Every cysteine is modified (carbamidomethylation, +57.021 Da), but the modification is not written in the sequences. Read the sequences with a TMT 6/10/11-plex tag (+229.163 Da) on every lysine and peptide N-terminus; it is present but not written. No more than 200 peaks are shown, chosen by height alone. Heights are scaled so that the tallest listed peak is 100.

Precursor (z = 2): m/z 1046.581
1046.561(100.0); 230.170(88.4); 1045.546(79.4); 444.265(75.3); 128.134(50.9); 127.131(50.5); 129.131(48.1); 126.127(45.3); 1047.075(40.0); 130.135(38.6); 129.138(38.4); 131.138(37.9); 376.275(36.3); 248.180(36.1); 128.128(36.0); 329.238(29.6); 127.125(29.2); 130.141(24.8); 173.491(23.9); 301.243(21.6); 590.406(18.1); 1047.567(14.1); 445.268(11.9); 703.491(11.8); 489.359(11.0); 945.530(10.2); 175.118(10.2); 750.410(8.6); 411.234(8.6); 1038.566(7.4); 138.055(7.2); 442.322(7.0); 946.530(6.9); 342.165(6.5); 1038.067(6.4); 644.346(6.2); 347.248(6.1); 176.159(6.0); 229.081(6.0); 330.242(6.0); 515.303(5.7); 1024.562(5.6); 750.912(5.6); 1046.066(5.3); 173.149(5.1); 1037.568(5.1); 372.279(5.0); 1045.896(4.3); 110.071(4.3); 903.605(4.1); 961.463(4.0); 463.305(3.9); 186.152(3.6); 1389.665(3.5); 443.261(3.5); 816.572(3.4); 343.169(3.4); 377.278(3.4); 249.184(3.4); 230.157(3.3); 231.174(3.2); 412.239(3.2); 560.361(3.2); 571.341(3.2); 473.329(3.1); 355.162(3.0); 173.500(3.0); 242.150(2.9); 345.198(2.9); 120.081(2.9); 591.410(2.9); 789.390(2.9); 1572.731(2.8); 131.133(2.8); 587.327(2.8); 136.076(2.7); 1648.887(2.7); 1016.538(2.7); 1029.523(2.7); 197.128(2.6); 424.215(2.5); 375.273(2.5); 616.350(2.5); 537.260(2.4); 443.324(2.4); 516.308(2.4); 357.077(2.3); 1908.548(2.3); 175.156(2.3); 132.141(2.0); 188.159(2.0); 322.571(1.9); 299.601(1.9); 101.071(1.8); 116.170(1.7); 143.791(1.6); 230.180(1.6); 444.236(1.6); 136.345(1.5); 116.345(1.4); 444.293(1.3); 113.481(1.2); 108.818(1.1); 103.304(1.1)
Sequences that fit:
1. VN[Deamidated]AESTENNSLLTIK - 99%
Theoretical neutral mass: 2091.1465 Da
Share of listed intensity explained: 60%
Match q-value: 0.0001
Precursor neutral mass: 2091.147 Da
Residues the ladder does not order: S5-E7
Matched peaks: 376.28 y1, 489.36 y2, 590.41 y3, 703.49 y4, 816.57 y5, 903.61 y6, 1648.89 y13, 329.24 b1, 444.27 b2, 515.30 b3, 644.35 b4, 961.46 b7, 1389.67 b11, 301.24 a1, 616.35 a4, 1037.57 parent-H2O 2+, 230.17 intact tag, 126.13 reporter, 127.13 reporter, 127.13 reporter, 128.13 reporter, 128.13 reporter, 129.13 reporter, 129.14 reporter, 130.14 reporter, 130.14 reporter, 131.13 reporter, 131.14 reporter, 132.14 reporter isotope, 231.17 intact tag isotope, 330.24 b1 isotope, 377.28 y1 isotope, 445.27 b2 isotope, 516.31 b3 isotope, 591.41 y3 isotope, 1038.07 parent-H2O 2+ isotope, 1038.57 parent-H2O 2+ 2nd isotope

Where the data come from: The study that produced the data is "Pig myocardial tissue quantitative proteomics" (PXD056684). Derived from Sus scrofa domesticus. Proteins were digested with trypsin. Spectra were recorded on Orbitrap Fusion using HCD fragmentation.